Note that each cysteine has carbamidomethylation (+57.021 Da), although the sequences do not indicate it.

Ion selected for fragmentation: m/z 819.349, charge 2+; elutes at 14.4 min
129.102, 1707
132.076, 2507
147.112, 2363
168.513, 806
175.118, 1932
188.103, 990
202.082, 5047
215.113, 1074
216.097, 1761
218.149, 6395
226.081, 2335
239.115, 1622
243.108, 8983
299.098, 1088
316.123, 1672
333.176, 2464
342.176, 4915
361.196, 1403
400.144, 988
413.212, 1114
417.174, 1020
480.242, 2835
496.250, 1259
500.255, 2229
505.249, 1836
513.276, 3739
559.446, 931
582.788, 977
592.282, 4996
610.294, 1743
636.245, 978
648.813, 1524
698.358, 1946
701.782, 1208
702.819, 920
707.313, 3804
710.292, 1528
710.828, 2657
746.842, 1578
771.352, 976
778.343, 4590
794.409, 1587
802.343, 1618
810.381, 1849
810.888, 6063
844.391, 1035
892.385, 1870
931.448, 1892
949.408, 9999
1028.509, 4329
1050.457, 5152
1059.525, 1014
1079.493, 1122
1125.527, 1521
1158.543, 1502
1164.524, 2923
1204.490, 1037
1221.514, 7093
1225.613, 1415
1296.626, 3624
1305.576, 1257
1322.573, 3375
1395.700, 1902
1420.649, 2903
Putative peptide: SNNTGNTGNADSGSWR
Confidence: 0.99
PTMs: none
Calculated monoisotopic mass: 1636.6826 Da
Cleavages seen: 12 of 15
Species: Caenorhabditis elegans
Peak labels:
129.102, 1707 <?>
132.076, 2507 <?>
147.112, 2363 <?>
168.513, 806 <?>
175.118, 1932 <y1>
188.103, 990 <?>
202.082, 5047 <b2>
215.113, 1074 <?>
216.097, 1761 <?>
218.149, 6395 <?>
226.081, 2335 <?>
239.115, 1622 <?>
243.108, 8983 <int GNA>
299.098, 1088 <b3-NH3>
316.123, 1672 <b3>
333.176, 2464 <?>
342.176, 4915 <?>
361.196, 1403 <y2>
400.144, 988 <b4-NH3>
413.212, 1114 <?>
417.174, 1020 <b4>
480.242, 2835 <?>
496.250, 1259 <?>
500.255, 2229 <?>
505.249, 1836 <y4>
513.276, 3739 <?>
559.446, 931 <?>
582.788, 977 <?>
592.282, 4996 <y5>
610.294, 1743 <?>
636.245, 978 <?>
648.813, 1524 <?>
698.358, 1946 <?>
701.782, 1208 <?>
702.819, 920 <?>
707.313, 3804 <y6>
710.292, 1528 <y14-NH3++>
710.828, 2657 <?>
746.842, 1578 <?>
771.352, 976 <?>
778.343, 4590 <y7>
794.409, 1587 <?>
802.343, 1618 <?>
810.381, 1849 <?>
810.888, 6063 <?>
844.391, 1035 <?>
892.385, 1870 <y8>
931.448, 1892 <?>
949.408, 9999 <y9>
1028.509, 4329 <?>
1050.457, 5152 <y10>
1059.525, 1014 <?>
1079.493, 1122 <?>
1125.527, 1521 <?>
1158.543, 1502 <?>
1164.524, 2923 <?>
1204.490, 1037 <y12-NH3>
1221.514, 7093 <y12>
1225.613, 1415 <?>
1296.626, 3624 <?>
1305.576, 1257 <?>
1322.573, 3375 <y13>
1395.700, 1902 <?>
1420.649, 2903 <?>

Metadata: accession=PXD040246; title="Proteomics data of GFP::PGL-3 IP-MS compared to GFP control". The sample derives from Caenorhabditis elegans. Sample details: material: embryos; treatment: heat stress (26 °C); extract: GFP-Trap immunoprecipitation. The sample was digested using trypsin. Instrument: Orbitrap Exploris 480; fragmentation: HCD.